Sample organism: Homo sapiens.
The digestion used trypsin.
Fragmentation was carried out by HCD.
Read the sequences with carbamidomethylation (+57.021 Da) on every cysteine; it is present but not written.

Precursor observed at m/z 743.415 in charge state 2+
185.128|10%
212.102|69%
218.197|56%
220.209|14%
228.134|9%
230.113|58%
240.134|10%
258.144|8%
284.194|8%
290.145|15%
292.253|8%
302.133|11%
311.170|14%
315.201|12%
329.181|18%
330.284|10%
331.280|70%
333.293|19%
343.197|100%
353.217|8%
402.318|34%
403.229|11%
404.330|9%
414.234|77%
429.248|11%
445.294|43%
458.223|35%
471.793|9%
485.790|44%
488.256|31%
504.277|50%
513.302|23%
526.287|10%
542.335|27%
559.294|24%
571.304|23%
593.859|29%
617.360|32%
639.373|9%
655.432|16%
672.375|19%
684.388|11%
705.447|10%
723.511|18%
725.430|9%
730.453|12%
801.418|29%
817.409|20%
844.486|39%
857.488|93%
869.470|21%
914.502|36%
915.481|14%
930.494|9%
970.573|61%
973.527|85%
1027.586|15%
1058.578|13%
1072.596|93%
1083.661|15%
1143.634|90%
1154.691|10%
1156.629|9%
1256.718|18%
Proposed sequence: [Carbamyl]-SVLAVENLLTLDR
Estimated confidence: 99%
Chemical formula: C64H112N18O22
Monoisotopic mass: 1484.8199 Da
Share of listed intensity explained: 45%
Backbone bonds with an ion: 9 of 12
From protein: Kinesin-like protein KIF13B (KIF13B, Q9NQT8)
Position in protein: 1346-1358
Neutral mass: 1484.815 Da
Order not shown by the fragments: S1-V2, N7-L8, D12-R13
Fragment ions:
185.128|10% internal LA
212.102|69% b2-H2O
218.197|56% none
220.209|14% none
228.134|9% internal NL
230.113|58% b2
240.134|10% none
258.144|8% none
284.194|8% internal VLA
290.145|15% y2
292.253|8% none
302.133|11% none
311.170|14% none
315.201|12% a3
329.181|18% none
330.284|10% none
331.280|70% none
333.293|19% none
343.197|100% b3
353.217|8% none
402.318|34% none
403.229|11% y3
404.330|9% none
414.234|77% b4
429.248|11% none
445.294|43% none
458.223|35% none
471.793|9% none
485.790|44% none
488.256|31% none
504.277|50% y4
513.302|23% b5
526.287|10% none
542.335|27% none
559.294|24% none
571.304|23% none
593.859|29% none
617.360|32% y5
639.373|9% none
655.432|16% none
672.375|19% none
684.388|11% none
705.447|10% none
723.511|18% none
725.430|9% none
730.453|12% none
801.418|29% none
817.409|20% none
844.486|39% y7
857.488|93% none
869.470|21% b8
914.502|36% none
915.481|14% none
930.494|9% none
970.573|61% none
973.527|85% y8
1027.586|15% none
1058.578|13% none
1072.596|93% y9
1083.661|15% none
1143.634|90% y10
1154.691|10% none
1156.629|9% none
1256.718|18% y11